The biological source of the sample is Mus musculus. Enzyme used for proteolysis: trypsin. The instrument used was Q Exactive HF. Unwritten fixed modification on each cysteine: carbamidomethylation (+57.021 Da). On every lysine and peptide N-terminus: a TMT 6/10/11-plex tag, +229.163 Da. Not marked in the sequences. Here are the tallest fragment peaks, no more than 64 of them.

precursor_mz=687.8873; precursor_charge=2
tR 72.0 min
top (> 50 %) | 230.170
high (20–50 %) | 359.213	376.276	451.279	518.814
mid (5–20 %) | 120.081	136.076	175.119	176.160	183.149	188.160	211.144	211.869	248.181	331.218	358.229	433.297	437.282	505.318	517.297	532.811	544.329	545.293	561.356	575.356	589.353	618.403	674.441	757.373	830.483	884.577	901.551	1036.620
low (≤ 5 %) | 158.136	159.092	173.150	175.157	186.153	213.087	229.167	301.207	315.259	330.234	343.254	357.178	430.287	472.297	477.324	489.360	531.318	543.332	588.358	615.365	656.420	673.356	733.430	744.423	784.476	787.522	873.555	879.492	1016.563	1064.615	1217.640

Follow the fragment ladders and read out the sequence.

The precursor is at m/z 687.8873, its charge is 2+, and its neutral mass is 1373.760 Da.

y ions in order from the C-terminus, measured from water plus a proton (19.018):
y1 376.276: +357.258 = K(+229.16)
y2 505.318: +129.042 = E
y3 618.403: +113.085 = L/I
y4 733.430: +115.027 = D
y5 830.483: +97.053 = P
y6 1016.563: +186.080 = W
Spacing between the final y ion and MH+: 358.20 = E with the terminal +229.16

b series (read from the N-terminus; start 1.007, a proton):
b1 359.213: +358.206 = E with the terminal +229.16
b2 545.293: +186.080 = W
b4 757.373: +212.080 = a gap that fits D + P (order open)
MH+ minus water minus the last b ion: 599.38 = an open gap

This spectrum was matched to EWPDLEK, which has a computed mass of 1373.760 Da. Caveat: nothing in these steps tells L from I.

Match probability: 99%
Peak labels: y(1) = 376.276; y(2) = 505.318; y(3) = 618.403; y(4) = 733.430; y(5) = 830.483; y(6) = 1016.563; b(1) = 359.213; b(2) = 545.293; b(4) = 757.373; a(1) = 331.218; a(2) = 517.297; imm. W = 159.092; intact tag = 230.170
Probably co-isolated: QKGEYLPLLQGK, charge 3, m/z 687.76; its peaks: y(2) = 433.297; y(3) = 561.356; y(4) = 674.441; y(5) = 787.522; y(6) = 884.577; b(4) = 901.551; b(5) = 1064.615